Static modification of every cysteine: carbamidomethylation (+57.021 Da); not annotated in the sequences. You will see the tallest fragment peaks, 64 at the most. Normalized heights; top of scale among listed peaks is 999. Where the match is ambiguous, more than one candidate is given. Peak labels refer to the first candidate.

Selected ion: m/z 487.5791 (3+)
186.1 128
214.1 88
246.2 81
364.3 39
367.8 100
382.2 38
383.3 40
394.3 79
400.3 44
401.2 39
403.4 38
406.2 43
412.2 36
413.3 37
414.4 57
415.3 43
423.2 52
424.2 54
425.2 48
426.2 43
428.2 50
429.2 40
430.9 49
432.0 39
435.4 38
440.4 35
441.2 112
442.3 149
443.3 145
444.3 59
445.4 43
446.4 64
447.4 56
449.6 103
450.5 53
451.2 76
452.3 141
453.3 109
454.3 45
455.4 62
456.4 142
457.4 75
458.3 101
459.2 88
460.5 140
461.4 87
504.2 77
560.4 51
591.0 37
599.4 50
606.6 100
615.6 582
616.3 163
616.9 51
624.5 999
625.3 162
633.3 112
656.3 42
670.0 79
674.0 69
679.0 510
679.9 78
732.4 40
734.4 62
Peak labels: 246.2 -> y2; 504.2 -> y4; 633.3 -> y5; 734.4 -> y6; 367.8 -> y6^2; 624.5 -> y11^2; 449.6 -> y12^3; 214.1 -> b2; 656.3 -> b6; 616.3 -> y5-NH3; 452.3 -> b4-H2O; 186.1 -> a2; 442.3 -> a4
Sequences that fit: {"NVQKGEATEEEVK": 0.99}
Mods: none; Share of listed intensity explained: 35%; Bond coverage: 7 of 12; Neutral mass: 1459.715 Da

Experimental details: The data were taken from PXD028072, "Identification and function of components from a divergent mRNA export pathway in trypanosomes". In terms of species, the sample is from Trypanosoma cruzi Dm28c. Conditions of this sample: strain: Dm28c; treatment: pull-down bait TcSub2. Digestion was done with trypsin. MS instrument: LTQ Orbitrap XL ETD. Low-resolution MS/MS; allow 0.5 m/z on fragment masses.